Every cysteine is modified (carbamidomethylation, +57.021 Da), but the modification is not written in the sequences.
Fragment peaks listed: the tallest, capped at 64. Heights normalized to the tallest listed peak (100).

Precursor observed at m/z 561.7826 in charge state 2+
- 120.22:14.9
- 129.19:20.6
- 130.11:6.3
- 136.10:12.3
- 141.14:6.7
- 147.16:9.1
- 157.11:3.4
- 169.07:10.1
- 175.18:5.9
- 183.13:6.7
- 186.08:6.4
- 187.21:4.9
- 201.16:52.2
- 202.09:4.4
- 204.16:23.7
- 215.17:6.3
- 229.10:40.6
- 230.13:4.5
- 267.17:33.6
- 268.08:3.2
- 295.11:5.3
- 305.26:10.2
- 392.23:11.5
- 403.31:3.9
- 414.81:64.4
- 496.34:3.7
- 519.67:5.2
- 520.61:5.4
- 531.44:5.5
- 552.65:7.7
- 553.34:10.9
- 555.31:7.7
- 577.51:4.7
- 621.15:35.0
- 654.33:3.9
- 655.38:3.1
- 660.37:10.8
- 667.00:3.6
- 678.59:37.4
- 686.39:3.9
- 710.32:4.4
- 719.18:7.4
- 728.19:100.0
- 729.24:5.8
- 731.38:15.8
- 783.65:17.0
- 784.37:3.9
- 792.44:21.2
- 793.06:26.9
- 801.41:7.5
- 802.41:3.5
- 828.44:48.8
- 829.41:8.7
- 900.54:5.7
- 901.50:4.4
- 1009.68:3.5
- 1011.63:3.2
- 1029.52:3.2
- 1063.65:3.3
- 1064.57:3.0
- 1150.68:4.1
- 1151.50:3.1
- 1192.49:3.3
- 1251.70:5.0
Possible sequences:
1. FFPAEQAGGAK - probable, 90%
2. FFPAEQAGAGK - outside chance, 10%
PTMs: none | Formula: C52H75N13O15 | Theoretical neutral mass: 1121.5506 Da | Precursor mass error: +0.1 ppm | Share of listed intensity explained: 35% | Bonds covered: 6 of 10 | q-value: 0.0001 | Protein: 2-dehydro-3-deoxy-phosphogluconate aldolase (eda, A0QP88) | Species: Mycolicibacterium smegmatis | Precursor neutral mass: 1121.551 Da | Residues whose order the peaks leave open: A7-A10
Marked peaks for the leading candidate: 147.16 y1, 403.31 y5, 531.44 y6, 660.37 y7, 731.38 y8, 828.44 y9, 414.81 y9²⁺, 295.11 b2, 392.23 b3, 129.19 y1-H2O, 201.16 y2-NH3, 267.17 a2, 829.41 y9 13C

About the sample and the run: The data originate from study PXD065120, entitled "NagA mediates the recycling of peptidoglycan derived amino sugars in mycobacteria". Source organism: Mycolicibacterium smegmatis. Experimental condition: material: whole cells; medium: Middlebrook 7H9; time: mid-exponential phase (OD600 0.8); genotype: wild type. Digestion of the proteins employed trypsin. Acquired on Orbitrap Fusion. Expect fragment mass errors of up to 0.5 m/z.